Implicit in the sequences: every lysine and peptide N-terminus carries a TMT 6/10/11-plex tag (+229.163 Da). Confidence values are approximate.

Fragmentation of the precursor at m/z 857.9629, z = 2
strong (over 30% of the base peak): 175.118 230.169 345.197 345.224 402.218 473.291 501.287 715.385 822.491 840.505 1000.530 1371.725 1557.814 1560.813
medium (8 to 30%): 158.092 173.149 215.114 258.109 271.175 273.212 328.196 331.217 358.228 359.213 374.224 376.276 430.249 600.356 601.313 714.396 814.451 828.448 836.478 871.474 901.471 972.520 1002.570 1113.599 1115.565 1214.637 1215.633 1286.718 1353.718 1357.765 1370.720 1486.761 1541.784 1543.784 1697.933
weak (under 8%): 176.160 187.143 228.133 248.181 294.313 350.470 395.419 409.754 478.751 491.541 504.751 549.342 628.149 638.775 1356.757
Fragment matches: y1 +R (175.118); y3 +GL (345.224); y8 (901.471); y10 +DV (1115.565); y11 +V (1214.637); b1 +D (345.197); b2 +G (402.218); b3 +V (501.287); b4 +V (600.356); b5 +D (715.385); b6 +V (814.451); b7 +G (871.474); b8 +E (1000.530); b9 +L (1113.599); b11 +QE (1370.720); y1-NH3 (158.092); y2-NH3 (271.175); y3-NH3 (328.196); y13-NH3 (1353.718); a2 (374.224); a3 (473.291); a8 (972.520); internal QE (258.109); intact tag (230.169)
Leading candidate: DGVVDVGELQEGLR
Estimated probability: 0.99
Modified residues: only the fixed ones | Elemental formula: C70[13C]4H124N19[15N]O26 | Bonds covered: 11 of 13 | Protein's organism: Canis lupus | Neutral mass: 1713.911 Da

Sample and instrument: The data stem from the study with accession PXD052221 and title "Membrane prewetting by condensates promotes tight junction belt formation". This sample is of Canis lupus familiaris origin. The peptides result from digestion with trypsin. MS instrument: Orbitrap Fusion Lumos.